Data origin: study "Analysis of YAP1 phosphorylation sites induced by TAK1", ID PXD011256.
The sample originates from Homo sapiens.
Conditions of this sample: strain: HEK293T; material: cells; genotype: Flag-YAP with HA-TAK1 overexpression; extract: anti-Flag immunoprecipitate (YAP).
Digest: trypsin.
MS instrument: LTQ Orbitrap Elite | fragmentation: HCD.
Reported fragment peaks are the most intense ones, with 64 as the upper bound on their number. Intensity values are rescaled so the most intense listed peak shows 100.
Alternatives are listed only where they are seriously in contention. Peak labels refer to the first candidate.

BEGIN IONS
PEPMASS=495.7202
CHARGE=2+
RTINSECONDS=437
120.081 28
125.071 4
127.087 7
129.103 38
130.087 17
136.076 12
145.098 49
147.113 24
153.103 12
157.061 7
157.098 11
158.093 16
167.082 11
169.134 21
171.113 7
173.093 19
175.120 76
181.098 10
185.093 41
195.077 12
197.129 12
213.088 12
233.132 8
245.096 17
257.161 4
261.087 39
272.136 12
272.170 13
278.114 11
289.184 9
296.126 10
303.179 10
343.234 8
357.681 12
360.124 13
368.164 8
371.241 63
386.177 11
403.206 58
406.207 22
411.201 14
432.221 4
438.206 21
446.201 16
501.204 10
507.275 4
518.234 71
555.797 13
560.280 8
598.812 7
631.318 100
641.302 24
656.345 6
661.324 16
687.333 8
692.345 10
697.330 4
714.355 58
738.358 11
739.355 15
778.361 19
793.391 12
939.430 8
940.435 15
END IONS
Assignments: y1 +R 175.12 | y3 +NN 403.21 | y4 +D 518.23 | y5 +I 631.32 | y6 +M(ox) 778.36 | y7 2+ +P 438.21 | b2 +DP 213.09 | b3 +M(ox) 360.12 | y1-NH3 158.09 | y2-NH3 272.14 | y3-NH3 386.18 | y4-NH3 501.20 | y6-CH4SO 714.36 | y7-CH4SO 2+ 406.21 | b2-H2O 195.08 | b3-CH4SO 296.13 | a2 185.09
Hits: {"DPM(ox)IDNNR": 0.99}
Modified residues: oxidation on M3
Elemental formula: C38H63N13O16S
Precursor mass error: +2.2 ppm
Explained intensity: 45%
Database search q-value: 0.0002
Source protein: Protein arginine N-methyltransferase 5 (PRMT5, O14744)
Protein positions: 527-534
Measured neutral mass: 989.426 Da